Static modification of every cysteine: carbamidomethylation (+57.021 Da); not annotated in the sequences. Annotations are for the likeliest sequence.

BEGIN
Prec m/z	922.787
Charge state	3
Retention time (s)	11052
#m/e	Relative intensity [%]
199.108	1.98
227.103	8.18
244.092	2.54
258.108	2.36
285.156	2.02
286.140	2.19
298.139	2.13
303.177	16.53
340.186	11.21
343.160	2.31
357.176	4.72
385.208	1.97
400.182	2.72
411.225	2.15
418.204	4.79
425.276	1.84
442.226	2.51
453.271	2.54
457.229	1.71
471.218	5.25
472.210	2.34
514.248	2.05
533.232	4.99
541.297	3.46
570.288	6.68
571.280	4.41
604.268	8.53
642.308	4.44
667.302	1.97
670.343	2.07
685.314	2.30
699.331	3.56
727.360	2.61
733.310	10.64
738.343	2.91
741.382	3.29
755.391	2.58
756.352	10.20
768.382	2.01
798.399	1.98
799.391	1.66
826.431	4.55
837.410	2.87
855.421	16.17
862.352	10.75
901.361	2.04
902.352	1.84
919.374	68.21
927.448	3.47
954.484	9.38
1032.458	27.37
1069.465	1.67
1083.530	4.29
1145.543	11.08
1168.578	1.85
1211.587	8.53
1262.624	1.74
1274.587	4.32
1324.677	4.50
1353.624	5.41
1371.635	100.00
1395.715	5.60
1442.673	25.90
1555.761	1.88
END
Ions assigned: 303.177 is y2+, 418.204 is y3+, 533.232 is y4+, 604.268 is y5+, 733.310 is y6+, 862.352 is y7+, 919.374 is y8+, 1032.458 is y9+, 1145.543 is y10+, 1274.587 is y11+, 1371.635 is y12+, 1442.673 is y13+, 1555.761 is y14+, 285.156 is b3+, 400.182 is b4+, 471.218 is b5+, 570.288 is b6+, 685.314 is b7+, 756.352 is b8+, 855.421 is b9+, 954.484 is b10+, 1083.530 is b11+, 1211.587 is b12+, 1324.677 is b13+, 1395.715 is b14+, 901.361 is y8-H2O+, 902.352 is y8-NH3+, 1353.624 is y12-H2O+, 667.302 is b7-H2O+, 738.343 is b8-H2O+, 837.410 is b9-H2O+, 199.108 is internal-PE-CO, 227.103 is internal-PE, 244.092 is internal-QD, 258.108 is internal-EQ, 286.140 is internal-DAV, 298.139 is internal-APE, 340.186 is internal-PEL, 343.160 is internal-VQD, 357.176 is internal-VEQ, 385.208 is internal-VDAV, 411.225 is internal-IAPE, 442.226 is internal-EQIA, 453.271 is internal-PELI
Peptide candidates:
- GVQDAVDAVVEQIAPELIGEEADDQR - 0.99
Formula: C116H188N32O46; Monoisotopic mass: 2765.3355 Da; Matched intensity: 89%; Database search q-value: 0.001; Protein match: Enolase (eno, A0A2I1HYN2); Location: 84-109; Protein's organism: Schaalia odontolytica; Measured neutral mass: 2765.339 Da; Residues whose order the peaks leave open: G1-Q3, Q25-R26

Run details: Sample: Schaalia odontolytica. Experimental condition: material: cell wall; medium: brain heart infusion (BHI) broth; time: 24 h growth; extract: mutanolysin-released cell wall proteins. Digestion of the proteins employed trypsin. Acquisition was done on Orbitrap Fusion.